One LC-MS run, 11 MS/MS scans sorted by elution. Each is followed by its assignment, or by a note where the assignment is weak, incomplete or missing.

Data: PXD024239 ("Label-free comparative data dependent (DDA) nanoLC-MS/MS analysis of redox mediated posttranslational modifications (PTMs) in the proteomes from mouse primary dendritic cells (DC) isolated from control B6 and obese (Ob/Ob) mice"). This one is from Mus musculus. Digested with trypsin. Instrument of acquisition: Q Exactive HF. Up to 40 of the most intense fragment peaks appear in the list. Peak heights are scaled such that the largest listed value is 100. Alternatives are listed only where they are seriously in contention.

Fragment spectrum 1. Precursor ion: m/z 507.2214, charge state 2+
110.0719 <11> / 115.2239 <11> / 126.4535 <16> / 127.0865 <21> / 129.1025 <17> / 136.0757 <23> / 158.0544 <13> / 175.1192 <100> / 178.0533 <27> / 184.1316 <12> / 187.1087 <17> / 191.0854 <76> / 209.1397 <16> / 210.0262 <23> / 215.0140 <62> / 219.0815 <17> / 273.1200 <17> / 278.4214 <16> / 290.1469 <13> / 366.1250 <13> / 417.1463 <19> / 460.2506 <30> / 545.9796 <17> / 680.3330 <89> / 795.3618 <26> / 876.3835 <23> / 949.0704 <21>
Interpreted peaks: y1 = 175.1192 | y2 = 290.1469 | y4 = 460.2506 | y6 = 680.3330 | y7 = 795.3618 | b2 = 219.0815 | y2-NH3 = 273.1200 | a2 = 191.0854 | imm Y = 136.0757
Matches:
- M(ox)ADGYAVDR 99%
Taxon: Mus musculus

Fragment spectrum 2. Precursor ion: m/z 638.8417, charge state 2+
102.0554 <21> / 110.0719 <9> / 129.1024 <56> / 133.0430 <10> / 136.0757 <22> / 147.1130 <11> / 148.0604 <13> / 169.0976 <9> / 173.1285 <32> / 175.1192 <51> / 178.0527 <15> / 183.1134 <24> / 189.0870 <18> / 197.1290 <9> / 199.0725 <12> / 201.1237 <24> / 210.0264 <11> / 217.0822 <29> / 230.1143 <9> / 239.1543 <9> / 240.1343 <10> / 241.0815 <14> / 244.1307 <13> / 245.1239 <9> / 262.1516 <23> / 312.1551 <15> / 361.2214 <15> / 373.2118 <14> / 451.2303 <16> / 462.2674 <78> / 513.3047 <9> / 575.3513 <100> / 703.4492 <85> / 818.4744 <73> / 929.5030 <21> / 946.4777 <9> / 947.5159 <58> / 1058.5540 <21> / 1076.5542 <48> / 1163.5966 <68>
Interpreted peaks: y1 = 175.1192 | y2 = 262.1516 | y3 = 361.2214 | y4 = 462.2674 | y5 = 575.3513 | y6 = 703.4492 | y7 = 818.4744 | y8 = 947.5159 | y9 = 1076.5542 | y10 = 1163.5966 | b2 = 201.1237 | y2-NH3 = 245.1239 | y8-H2O = 929.5030 | y9-H2O = 1058.5540 | b2-H2O = 183.1134 | b3-H2O = 312.1551 | a2 = 173.1285 | SE-CO internal = 189.0870 | SE-H2O internal = 199.0725 | SE internal = 217.0822 | DK internal = 244.1307 | imm E = 102.0554
Matches:
- LSEEDKLTVSR 99%
Taxon: Mus musculus

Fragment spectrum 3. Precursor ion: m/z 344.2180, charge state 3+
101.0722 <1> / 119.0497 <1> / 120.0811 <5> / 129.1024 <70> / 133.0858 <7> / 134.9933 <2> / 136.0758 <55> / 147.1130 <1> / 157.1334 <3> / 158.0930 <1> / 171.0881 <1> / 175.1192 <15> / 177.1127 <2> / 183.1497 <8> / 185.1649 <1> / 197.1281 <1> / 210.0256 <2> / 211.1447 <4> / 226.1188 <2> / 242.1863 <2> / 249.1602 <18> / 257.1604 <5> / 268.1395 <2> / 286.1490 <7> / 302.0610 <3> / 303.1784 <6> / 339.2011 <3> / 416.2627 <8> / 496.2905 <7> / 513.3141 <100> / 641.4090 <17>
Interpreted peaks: y1 = 175.1192 | y2 = 303.1784 | y3 = 416.2627 | y4 = 513.3141 | y4 2+ = 257.1604 | y5 = 641.4090 | y1-NH3 = 158.0930 | y2-NH3 = 286.1490 | y4-NH3 = 496.2905 | a2 = 249.1602 | PI-CO internal = 183.1497 | PI internal = 211.1447 | LK internal = 242.1863 | PIQ internal = 339.2011 | imm Q = 101.0722 | imm Y = 136.0758
Matches:
- LYLKPIQR 99%
Taxon: Mus musculus

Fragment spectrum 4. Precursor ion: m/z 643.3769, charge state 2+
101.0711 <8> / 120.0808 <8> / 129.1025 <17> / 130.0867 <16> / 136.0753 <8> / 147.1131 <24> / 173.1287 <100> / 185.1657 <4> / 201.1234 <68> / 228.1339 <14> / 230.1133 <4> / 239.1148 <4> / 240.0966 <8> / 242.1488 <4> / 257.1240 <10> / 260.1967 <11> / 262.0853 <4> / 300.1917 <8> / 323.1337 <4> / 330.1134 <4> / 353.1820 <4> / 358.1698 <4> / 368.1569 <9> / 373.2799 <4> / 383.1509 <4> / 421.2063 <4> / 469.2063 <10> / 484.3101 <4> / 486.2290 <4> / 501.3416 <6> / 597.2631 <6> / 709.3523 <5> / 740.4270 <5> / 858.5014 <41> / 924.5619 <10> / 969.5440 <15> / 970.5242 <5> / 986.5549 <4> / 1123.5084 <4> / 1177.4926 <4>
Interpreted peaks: y1 = 147.1131 | y2 = 260.1967 | y3 = 373.2799 | y4 = 501.3416 | y7 = 858.5014 | y8 = 986.5549 | b2 = 201.1234 | b3 = 300.1917 | y1-H2O = 129.1025 | y1-NH3 = 130.0867 | y4-NH3 = 484.3101 | y6-NH3 = 740.4270 | y8-NH3 = 969.5440 | a2 = 173.1287 | VQ internal = 228.1339 | QT internal = 230.1133 | QL internal = 242.1488 | QQ internal = 257.1240 | QTQ internal = 358.1698 | QTQQ internal = 486.2290 | imm Q = 101.0711
Matches:
- SLVQTQQQLIK 99%
Taxon: Mus musculus

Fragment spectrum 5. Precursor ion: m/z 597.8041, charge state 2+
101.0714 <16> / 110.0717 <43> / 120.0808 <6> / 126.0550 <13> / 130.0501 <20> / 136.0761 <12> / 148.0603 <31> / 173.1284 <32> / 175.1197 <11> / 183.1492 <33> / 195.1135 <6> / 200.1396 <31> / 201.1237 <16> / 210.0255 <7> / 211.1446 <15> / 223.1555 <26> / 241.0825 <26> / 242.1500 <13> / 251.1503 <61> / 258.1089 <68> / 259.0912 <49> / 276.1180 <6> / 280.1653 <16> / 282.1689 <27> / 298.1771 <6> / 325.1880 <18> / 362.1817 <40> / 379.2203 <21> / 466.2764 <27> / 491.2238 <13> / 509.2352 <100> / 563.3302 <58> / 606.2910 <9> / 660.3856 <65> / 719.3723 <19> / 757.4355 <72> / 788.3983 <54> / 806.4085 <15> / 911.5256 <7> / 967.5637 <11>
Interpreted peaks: y1 = 148.0603 | y2 = 276.1180 | b2 = 251.1503 | b4 = 509.2352 | b5 = 606.2910 | b6 = 719.3723 | b7 = 806.4085 | y1-H2O = 130.0501 | y2-H2O = 258.1089 | y2-NH3 = 259.0912 | b3-H2O = 362.1817 | b4-H2O = 491.2238 | b7-H2O = 788.3983 | a2 = 223.1555 | LS-CO internal = 173.1284 | PL-CO internal = 183.1492 | LS internal = 201.1237 | PL internal = 211.1446 | LQ internal = 242.1500 | PLS-H2O internal = 280.1653 | PLS internal = 298.1771 | imm Q = 101.0714 | imm H = 110.0717
Matches:
- HLEEPLSLQE 99%
Taxon: Mus musculus

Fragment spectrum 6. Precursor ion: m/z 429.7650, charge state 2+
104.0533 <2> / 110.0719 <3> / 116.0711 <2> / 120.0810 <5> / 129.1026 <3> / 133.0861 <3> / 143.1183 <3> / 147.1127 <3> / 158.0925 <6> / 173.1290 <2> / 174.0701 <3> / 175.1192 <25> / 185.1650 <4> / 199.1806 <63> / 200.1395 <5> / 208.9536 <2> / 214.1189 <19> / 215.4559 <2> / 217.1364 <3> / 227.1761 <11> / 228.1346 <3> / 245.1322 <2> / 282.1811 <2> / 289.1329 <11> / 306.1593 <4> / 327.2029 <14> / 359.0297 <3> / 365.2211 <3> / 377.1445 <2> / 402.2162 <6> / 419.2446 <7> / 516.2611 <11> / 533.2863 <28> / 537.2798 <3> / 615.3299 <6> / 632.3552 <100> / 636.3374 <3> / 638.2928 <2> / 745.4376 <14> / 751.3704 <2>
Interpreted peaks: y1 = 175.1192 | y2 = 306.1593 | y3 = 419.2446 | y4 = 533.2863 | y5 = 632.3552 | y6 = 745.4376 | b2 = 227.1761 | y1-NH3 = 158.0925 | y2-NH3 = 289.1329 | y3-NH3 = 402.2162 | y4-NH3 = 516.2611 | y5-NH3 = 615.3299 | a2 = 199.1806 | NL-CO internal = 200.1395 | VN internal = 214.1189 | LM-CO internal = 217.1364 | NL internal = 228.1346 | LM internal = 245.1322 | IVN internal = 327.2029 | imm M = 104.0533
Matches:
- LIVNLMR 99%

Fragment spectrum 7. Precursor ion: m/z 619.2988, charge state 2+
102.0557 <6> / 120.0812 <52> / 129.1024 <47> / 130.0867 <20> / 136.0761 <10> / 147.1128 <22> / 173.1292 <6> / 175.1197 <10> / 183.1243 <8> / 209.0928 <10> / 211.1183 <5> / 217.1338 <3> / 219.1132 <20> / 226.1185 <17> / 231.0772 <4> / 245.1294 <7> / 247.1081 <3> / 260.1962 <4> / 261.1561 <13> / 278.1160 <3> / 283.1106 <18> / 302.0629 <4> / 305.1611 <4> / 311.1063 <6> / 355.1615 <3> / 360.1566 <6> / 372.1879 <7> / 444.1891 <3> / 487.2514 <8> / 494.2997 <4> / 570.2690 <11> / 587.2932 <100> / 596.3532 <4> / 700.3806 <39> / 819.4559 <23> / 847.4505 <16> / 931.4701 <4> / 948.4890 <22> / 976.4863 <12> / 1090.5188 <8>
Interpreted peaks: y1 = 147.1128 | y2 = 260.1962 | y4 = 494.2997 | b2 = 311.1063 | y1-H2O = 129.1024 | y1-NH3 = 130.0867 | b2-CH4SO = 247.1081 | a2 = 283.1106 | imm F = 120.0812 | imm Y = 136.0761
Matches:
- M(ox)YGVNYFSIK 55%
- another sequence or form 45%

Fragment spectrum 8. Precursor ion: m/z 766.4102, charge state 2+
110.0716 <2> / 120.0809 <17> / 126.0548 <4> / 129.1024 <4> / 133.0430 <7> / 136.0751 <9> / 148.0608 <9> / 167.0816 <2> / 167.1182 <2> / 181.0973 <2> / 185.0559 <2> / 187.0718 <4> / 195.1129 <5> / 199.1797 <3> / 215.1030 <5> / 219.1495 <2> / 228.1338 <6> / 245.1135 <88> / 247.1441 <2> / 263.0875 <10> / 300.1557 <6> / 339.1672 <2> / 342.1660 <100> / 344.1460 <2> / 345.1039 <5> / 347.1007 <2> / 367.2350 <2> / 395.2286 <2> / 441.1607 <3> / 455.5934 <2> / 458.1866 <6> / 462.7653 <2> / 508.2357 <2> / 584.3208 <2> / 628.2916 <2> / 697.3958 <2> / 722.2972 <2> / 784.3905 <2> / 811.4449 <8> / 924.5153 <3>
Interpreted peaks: y1 = 148.0608 | y2 = 263.0875 | b5 = 584.3208 | b6 = 697.3958 | b7 = 811.4449 | b8 = 924.5153 | b8 2+ = 462.7653 | y3-H2O = 344.1460 | imm F = 120.0809
Matches:
- KNVQNINLFVVDE 85%
- another sequence or form 15%
Taxon: Mus musculus

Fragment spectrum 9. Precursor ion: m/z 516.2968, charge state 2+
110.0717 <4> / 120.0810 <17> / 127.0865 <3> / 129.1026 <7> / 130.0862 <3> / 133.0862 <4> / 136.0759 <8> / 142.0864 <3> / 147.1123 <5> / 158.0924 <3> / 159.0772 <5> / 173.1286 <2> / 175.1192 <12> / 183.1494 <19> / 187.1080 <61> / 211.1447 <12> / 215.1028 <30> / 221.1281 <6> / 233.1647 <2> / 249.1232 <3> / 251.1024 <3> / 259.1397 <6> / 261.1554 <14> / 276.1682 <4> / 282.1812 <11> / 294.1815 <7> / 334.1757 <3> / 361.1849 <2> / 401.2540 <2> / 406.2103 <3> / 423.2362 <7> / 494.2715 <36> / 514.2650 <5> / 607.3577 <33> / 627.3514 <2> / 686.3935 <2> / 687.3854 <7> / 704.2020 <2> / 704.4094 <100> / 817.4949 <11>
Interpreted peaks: y1 = 175.1192 | y2 = 276.1682 | y3 = 423.2362 | y4 = 494.2715 | y5 = 607.3577 | y6 = 704.4094 | y7 = 817.4949 | b2 = 215.1028 | y1-NH3 = 158.0924 | y2-NH3 = 259.1397 | y3-NH3 = 406.2103 | y6-H2O = 686.3935 | y6-NH3 = 687.3854 | a2 = 187.1080 | LP-CO internal = 183.1494 | LP internal = 211.1447 | FT-CO internal = 221.1281 | FT internal = 249.1232 | PLA internal = 282.1812 | imm F = 120.0810
Matches:
- DVLPLAFTR 99%
Taxon: Mus musculus

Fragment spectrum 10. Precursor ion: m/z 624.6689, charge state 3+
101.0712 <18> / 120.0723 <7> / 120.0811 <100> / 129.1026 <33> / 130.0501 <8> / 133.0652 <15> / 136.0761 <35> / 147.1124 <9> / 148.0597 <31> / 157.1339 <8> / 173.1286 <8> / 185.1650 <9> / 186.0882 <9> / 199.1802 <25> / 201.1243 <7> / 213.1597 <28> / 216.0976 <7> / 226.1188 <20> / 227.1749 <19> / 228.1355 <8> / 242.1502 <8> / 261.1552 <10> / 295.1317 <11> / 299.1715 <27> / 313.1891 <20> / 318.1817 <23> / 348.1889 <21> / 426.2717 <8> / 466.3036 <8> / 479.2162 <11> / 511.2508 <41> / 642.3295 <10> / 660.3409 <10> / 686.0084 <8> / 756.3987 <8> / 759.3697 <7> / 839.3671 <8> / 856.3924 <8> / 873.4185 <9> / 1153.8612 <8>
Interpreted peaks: y1 = 147.1124 | y2 = 261.1552 | y3 = 348.1889 | y4 = 511.2508 | y6 = 759.3697 | y7 = 873.4185 | b3 = 313.1891 | b4 = 426.2717 | b6 = 660.3409 | y1-H2O = 129.1026 | y7-NH3 = 856.3924 | b6-H2O = 642.3295 | b7-NH3 = 756.3987 | a2 = 157.1339 | SL-CO internal = 173.1286 | LI-CO internal = 199.1802 | SL internal = 201.1243 | NT internal = 216.0976 | LI internal = 227.1749 | IN internal = 228.1355 | QL internal = 242.1502 | imm Q = 101.0712 | imm F = 120.0811 | imm Y = 136.0761
Matches:
- IAQLM(ox)SLIINTFYSNK 99%

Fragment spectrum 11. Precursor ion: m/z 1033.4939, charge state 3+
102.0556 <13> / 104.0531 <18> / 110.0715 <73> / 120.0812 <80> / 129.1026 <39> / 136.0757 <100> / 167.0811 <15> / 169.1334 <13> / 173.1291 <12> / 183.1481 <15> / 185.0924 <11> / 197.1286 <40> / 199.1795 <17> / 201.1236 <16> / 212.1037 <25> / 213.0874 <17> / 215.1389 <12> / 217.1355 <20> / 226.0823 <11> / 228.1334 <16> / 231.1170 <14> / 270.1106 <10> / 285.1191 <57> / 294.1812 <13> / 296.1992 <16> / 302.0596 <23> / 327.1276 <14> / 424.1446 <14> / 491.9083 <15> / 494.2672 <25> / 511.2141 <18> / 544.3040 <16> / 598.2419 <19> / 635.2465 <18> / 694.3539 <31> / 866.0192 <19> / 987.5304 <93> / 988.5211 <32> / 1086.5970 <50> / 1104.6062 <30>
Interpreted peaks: y2 = 285.1191 | y4 = 511.2141 | y5 = 598.2419 | b3 = 228.1334 | b7 = 694.3539 | b11 = 1104.6062 | b10-H2O = 987.5304 | b10-H2O 2+ = 494.2672 | b11-H2O = 1086.5970 | SP-H2O internal = 167.0811 | TV-CO internal = 173.1291 | SP internal = 185.0924 | LT-H2O internal = 197.1286 | TV internal = 201.1236 | DP internal = 213.0874 | LT internal = 215.1389 | VM internal = 231.1170 | imm E = 102.0556 | imm M = 104.0531 | imm H = 110.0715 | imm F = 120.0812 | imm Y = 136.0757
Matches:
- GAVLHSEPLTVMVLTATDPFEYESPEHE 60%
- another sequence or form 40%